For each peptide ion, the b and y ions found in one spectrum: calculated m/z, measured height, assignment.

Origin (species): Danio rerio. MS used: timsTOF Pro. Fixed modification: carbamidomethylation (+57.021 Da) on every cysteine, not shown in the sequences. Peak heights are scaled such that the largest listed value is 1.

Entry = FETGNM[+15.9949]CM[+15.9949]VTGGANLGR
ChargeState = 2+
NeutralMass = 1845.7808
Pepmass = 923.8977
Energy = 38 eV
                    #               peak_mz    relative abundance                   ion
---------------------------------------------------------------------------------------
                    1               232.140                  0.25                  y(2)
                    2               277.118                  0.46                  b(2)
                    3               345.224                  0.26                  y(3)
                    4               378.166                  0.35                  b(3)
                    5               435.187                  0.24                  b(4)
                    6               459.267                  1.00                  y(4)
                    7               530.305                  0.26                  y(5)
                    8               549.230                  0.16                  b(5)
                    9               587.326                  0.22                  y(6)
                   10               644.347                  0.69                  y(7)
                   11               696.266                  0.08                  b(6)
                   12               745.395                  0.84                  y(8)
                   13               844.464                  0.08                  y(9)
                   14               991.499                  0.08                 y(10)
                   15              1003.332                  0.21                  b(8)
                   16              1102.400                  0.14                  b(9)
                   17              1151.530                  0.07                 y(11)
                   18              1203.448                  0.14                 b(10)
                   19              1317.491                  0.25                 b(12)

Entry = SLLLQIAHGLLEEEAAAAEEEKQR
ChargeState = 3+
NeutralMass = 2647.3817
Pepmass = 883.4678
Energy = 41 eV
                    #               peak_mz    relative abundance                   ion
---------------------------------------------------------------------------------------
                    1               431.272                  0.53                  y(3)
                    2               467.279                  0.13                b(9)++
                    3               480.741                  0.59                y(8)++
                    4               516.259                  0.79                y(9)++
                    5               551.778                  0.48               y(10)++
                    6               560.315                  0.11                  y(4)
                    7               689.358                  0.68                  y(5)
                    8               709.406                  0.46               b(13)++
                    9               809.446                  0.66               b(15)++
                   10               886.937                  0.45               y(16)++
                   11               889.437                  0.11                  y(7)
                   12               916.002                  0.14               b(18)++
                   13               955.466                  0.67               y(17)++
                   14               960.474                  0.50                  y(8)
                   15               990.985                  0.13               y(18)++
                   16              1031.512                  0.46                  y(9)
                   17              1102.549                  1.00                 y(10)
                   18              1168.098                  0.77               y(21)++
                   19              1224.640                  0.23               y(22)++

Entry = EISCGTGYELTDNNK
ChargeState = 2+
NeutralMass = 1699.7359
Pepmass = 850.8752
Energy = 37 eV
                    #               peak_mz    relative abundance                   ion
---------------------------------------------------------------------------------------
                    1               243.134                  0.77                  b(2)
                    2               261.156                  0.16                  y(2)
                    3               375.199                  0.98                  y(3)
                    4               490.197                  0.39                  b(4)
                    5               490.226                  0.59                  y(4)
                    6               547.218                  0.87                  b(5)
                    7               591.273                  1.00                  y(5)
                    8               648.266                  0.43                  b(6)
                    9               704.357                  0.15                  y(6)
                   10               833.400                  0.71                  y(7)
                   11               868.351                  0.54                  b(8)
                   12               996.463                  0.54                  y(8)
                   13               997.393                  0.57                  b(9)
                   14              1053.485                  0.15                  y(9)
                   15              1110.477                  0.66                 b(10)
                   16              1154.532                  0.16                 y(10)
                   17              1211.525                  0.82                 b(11)
                   18              1211.554                  0.43                 y(11)
                   19              1371.584                  0.20                 y(12)
                   20              1458.617                  0.39                 y(13)

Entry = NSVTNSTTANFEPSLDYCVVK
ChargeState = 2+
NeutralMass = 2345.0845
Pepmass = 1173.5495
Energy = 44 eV
                    #               peak_mz    relative abundance                   ion
---------------------------------------------------------------------------------------
                    1               402.198                  0.32                  b(4)
                    2               505.280                  0.50                  y(4)
                    3               516.241                  0.17                  b(5)
                    4               603.273                  0.85                  b(6)
                    5               668.344                  0.45                  y(5)
                    6               704.321                  0.47                  b(7)
                    7               783.371                  0.15                  y(6)
                    8               805.369                  0.70                  b(8)
                    9               876.406                  0.50                  b(9)
                   10               983.487                  0.48                  y(8)
                   11               990.449                  0.83                 b(10)
                   12              1080.539                  1.00                  y(9)
                   13              1209.582                  0.93                 y(10)
                   14              1266.560                  0.57                 b(12)

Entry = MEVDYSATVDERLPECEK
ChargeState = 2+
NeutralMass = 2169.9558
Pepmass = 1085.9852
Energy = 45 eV
                    #               peak_mz    relative abundance                   ion
---------------------------------------------------------------------------------------
                    1               261.090                  0.43                  b(2)
                    2               360.159                  0.25                  b(3)
                    3               475.186                  0.30                  b(4)
                    4               662.281                  0.27                  y(5)
                    5               775.365                  1.00                  y(6)
                    6               897.366                  0.09                  b(8)
                    7              1375.652                  0.09                 y(11)

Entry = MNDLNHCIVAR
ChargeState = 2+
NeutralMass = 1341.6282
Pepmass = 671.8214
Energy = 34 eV
                    #               peak_mz    relative abundance                   ion
---------------------------------------------------------------------------------------
                    1               246.156                  0.03                  y(2)
                    2               345.224                  0.22                  y(3)
                    3               361.118                  1.00                  b(3)
                    4               458.309                  0.18                  y(4)
                    5               474.202                  0.10                  b(4)
                    6               588.245                  0.14                  b(5)
                    7               618.339                  0.35                  y(5)
                    8               725.304                  0.10                  b(6)
                    9               755.398                  0.28                  y(6)
                   10               869.441                  0.21                  y(7)
                   11               885.334                  0.03                  b(7)
                   12               982.525                  0.13                  y(8)
                   13               998.418                  0.22                  b(8)
                   14              1097.552                  0.10                  y(9)
                   15              1211.595                  0.14                 y(10)

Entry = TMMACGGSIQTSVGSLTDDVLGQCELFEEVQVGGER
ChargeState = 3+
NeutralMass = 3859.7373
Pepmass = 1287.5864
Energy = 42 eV
                    #               peak_mz    relative abundance                   ion
---------------------------------------------------------------------------------------
                    1               304.162                  0.62                  y(2)
                    2               361.183                  1.00                  y(3)
                    3               364.136                  0.24                  b(3)
                    4               418.204                  0.56                  y(4)
                    5               435.173                  0.53                  b(4)
                    6               517.273                  0.15                  y(5)
                    7               595.204                  0.27                  b(5)
                    8               631.822                  0.68               y(11)++
                    9               645.331                  0.49                  y(6)
                   10               652.225                  0.22                  b(6)
                   11               709.247                  0.41                  b(7)
                   12               744.400                  0.42                  y(7)
                   13               796.279                  0.23                  b(8)
                   14               840.388                  0.45               y(14)++
                   15               868.899                  0.57               y(15)++
                   16               873.442                  0.23                  y(8)
                   17               909.363                  0.32                  b(9)
                   18               925.441                  0.52               y(16)++
                   19              1002.485                  0.10                  y(9)
                   20              1037.421                  0.31                 b(10)
                   21              1090.002                  0.45               y(19)++
                   22              1140.526                  0.48               y(20)++
                   23              1149.553                  0.35                 y(10)
                   24              1269.095                  0.42               y(23)++
                   25              1318.629                  0.10               y(24)++
                   26              1324.569                  0.15                 b(13)
                   27              1362.145                  0.10               y(25)++
                   28              1476.698                  0.15               y(27)++

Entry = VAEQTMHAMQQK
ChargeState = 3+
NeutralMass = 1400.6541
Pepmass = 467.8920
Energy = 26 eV
                    #               peak_mz    relative abundance                   ion
---------------------------------------------------------------------------------------
                    1               275.171                  0.57                  y(2)
                    2               371.687                  0.90                y(6)++
                    3               403.230                  0.54                  y(3)
                    4               487.731                  0.80                y(8)++
                    5               500.223                  0.41                b(9)++
                    6               529.262                  0.32                  b(5)
                    7               534.270                  0.78                  y(4)
                    8               551.760                  1.00                y(9)++
                    9               605.308                  0.54                  y(5)
                   10               616.282                  0.88               y(10)++
                   11               628.282                  0.80               b(11)++
                   12               651.800                  0.78               y(11)++
                   13               742.366                  0.84                  y(6)
                   14               873.407                  0.67                  y(7)
                   15               974.455                  0.46                  y(8)
                   16              1102.513                  0.52                  y(9)

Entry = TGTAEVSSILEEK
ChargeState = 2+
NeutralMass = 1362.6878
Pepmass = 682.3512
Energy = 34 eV
                    #               peak_mz    relative abundance                   ion
---------------------------------------------------------------------------------------
                    1               260.124                  0.05                  b(3)
                    2               276.155                  0.01                  y(2)
                    3               331.161                  0.02                  b(4)
                    4               405.198                  0.05                  y(3)
                    5               460.204                  0.15                  b(5)
                    6               518.282                  0.03                  y(4)
                    7               559.272                  0.14                  b(6)
                    8               631.366                  0.06                  y(5)
                    9               646.304                  0.03                  b(7)
                   10               718.398                  0.22                  y(6)
                   11               733.336                  0.03                  b(8)
                   12               805.430                  1.00                  y(7)
                   13               846.420                  0.03                  b(9)
                   14               904.499                  0.52                  y(8)
                   15               959.504                  0.02                 b(10)
                   16              1033.541                  0.24                  y(9)
                   17              1088.547                  0.03                 b(11)
                   18              1104.578                  0.17                 y(10)
                   19              1205.626                  0.02                 y(11)
                   20              1262.647                  0.02                 y(12)

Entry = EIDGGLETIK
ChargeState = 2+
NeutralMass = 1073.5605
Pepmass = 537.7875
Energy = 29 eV
                    #               peak_mz    relative abundance                   ion
---------------------------------------------------------------------------------------
                    1               243.134                  0.15                  b(2)
                    2               260.197                  0.22                  y(2)
                    3               358.161                  0.05                  b(3)
                    4               361.245                  0.23                  y(3)
                    5               472.204                  0.17                  b(5)
                    6               490.287                  0.59                  y(4)
                    7               603.371                  0.57                  y(5)
                    8               660.393                  0.28                  y(6)
                    9               714.330                  0.15                  b(7)
                   10               717.414                  0.57                  y(7)
                   11               815.378                  0.05                  b(8)
                   12               832.441                  1.00                  y(8)
                   13               928.462                  0.13                  b(9)
                   14               945.525                  0.17                  y(9)

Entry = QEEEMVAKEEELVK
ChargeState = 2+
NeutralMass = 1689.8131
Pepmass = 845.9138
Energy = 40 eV
                    #               peak_mz    relative abundance                   ion
---------------------------------------------------------------------------------------
                    1               258.108                  1.00                  b(2)
                    2               359.265                  0.82                  y(3)
                    3               387.151                  0.45                  b(3)
                    4               488.308                  0.84                  y(4)
                    5               516.194                  0.65                  b(4)
                    6               617.350                  0.92                  y(5)
                    7               647.234                  0.76                  b(5)
                    8               746.303                  0.15                  b(6)
                    9               746.393                  0.53                  y(6)
                   10               817.340                  0.29                  b(7)
                   11               874.488                  0.85                  y(7)
                   12               945.525                  1.00                  y(8)
                   13              1044.594                  0.16                  y(9)
                   14              1074.477                  0.31                  b(9)
                   15              1175.634                  0.66                 y(10)
                   16              1304.677                  0.44                 y(11)
                   17              1445.646                  0.19                 b(12)

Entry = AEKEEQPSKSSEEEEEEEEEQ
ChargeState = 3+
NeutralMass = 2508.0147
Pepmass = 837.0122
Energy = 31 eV
                    #               peak_mz    relative abundance                   ion
---------------------------------------------------------------------------------------
                    1               276.119                  0.62                  y(2)
                    2               405.162                  0.43                  y(3)
                    3               514.256                  0.30                b(9)++
                    4               534.204                  0.52                  y(4)
                    5               557.772                  0.30               b(10)++
                    6               587.267                  0.49                  b(5)
                    7               601.288                  0.51               b(11)++
                    8               663.247                  0.24                  y(5)
                    9               665.810                  0.69               b(12)++
                   10               715.326                  0.22                  b(6)
                   11               730.331                  0.11               b(13)++
                   12               794.852                  0.76               b(14)++
                   13               859.374                  0.53               b(15)++
                   14               897.855                  0.24               y(15)++
                   15               899.411                  0.38                  b(8)
                   16               921.332                  0.11                  y(7)
                   17               923.895                  0.31               b(16)++
                   18               988.416                  0.45               b(17)++
                   19              1052.938                  0.41               b(18)++
                   20              1117.459                  0.37               b(19)++
                   21              1181.980                  1.00               b(20)++